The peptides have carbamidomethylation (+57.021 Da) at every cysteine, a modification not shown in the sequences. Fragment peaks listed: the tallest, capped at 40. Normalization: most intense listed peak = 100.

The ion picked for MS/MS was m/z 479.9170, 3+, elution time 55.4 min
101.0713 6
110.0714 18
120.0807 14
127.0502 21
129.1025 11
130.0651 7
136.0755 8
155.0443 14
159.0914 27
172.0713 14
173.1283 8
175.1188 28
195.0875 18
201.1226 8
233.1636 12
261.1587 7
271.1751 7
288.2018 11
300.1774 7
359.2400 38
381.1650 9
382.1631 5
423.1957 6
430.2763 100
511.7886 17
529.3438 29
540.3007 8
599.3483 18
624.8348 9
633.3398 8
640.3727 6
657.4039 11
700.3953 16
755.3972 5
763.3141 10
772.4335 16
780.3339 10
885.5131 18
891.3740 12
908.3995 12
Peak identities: y4 (430.2763) | y3 (359.2400) | y5 (529.3438) | y1 (175.1188) | imm W (159.0914) | imm H (110.0714) | GH internal (195.0875) | y8 (885.5131) | y9^2+ (511.7886) | y7 (772.4335) | b2-NH3 (155.0443) | b2 (172.0713) | b8 (908.3995) | b8-NH3 (891.3740) | y2 (288.2018) | y6 (657.4039) | b7 (780.3339) | b7-NH3 (763.3141) | WGH internal (381.1650) | y11^2+ (633.3398) | y10^2+ (540.3007) | y2-NH3 (271.1751) | y6-NH3 (640.3727) | GHLD internal (423.1957) | imm Q (101.0713) | b7-NH3^2+ (382.1631) | y7-NH3 (755.3972)
Match: GNWGHLDQVAALR as its M+1 isotope
Assignment confidence: 90%
Formula: C63H97N21O18 | Monoisotopic mass: 1435.7320 Da | Intensity explained: 76% | Protein match: Liver carboxylesterase 1 (CES1, P23141) | Protein positions: 187-199 | Neutral mass: 1436.729 Da (M+1 peak) | Order not shown by the fragments: G1-N2

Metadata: Organism: Homo sapiens. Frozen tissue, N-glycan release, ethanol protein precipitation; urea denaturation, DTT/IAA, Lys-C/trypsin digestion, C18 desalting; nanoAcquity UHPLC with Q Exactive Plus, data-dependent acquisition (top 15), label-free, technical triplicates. Conditions of this sample: material: lung tissue; clinical group: lung adenocarcinoma tumor; method: nanoLC-MS/MS, Q Exactive Plus, data-dependent, label-free. The digesting enzyme was trypsin. Fragmentation: HCD.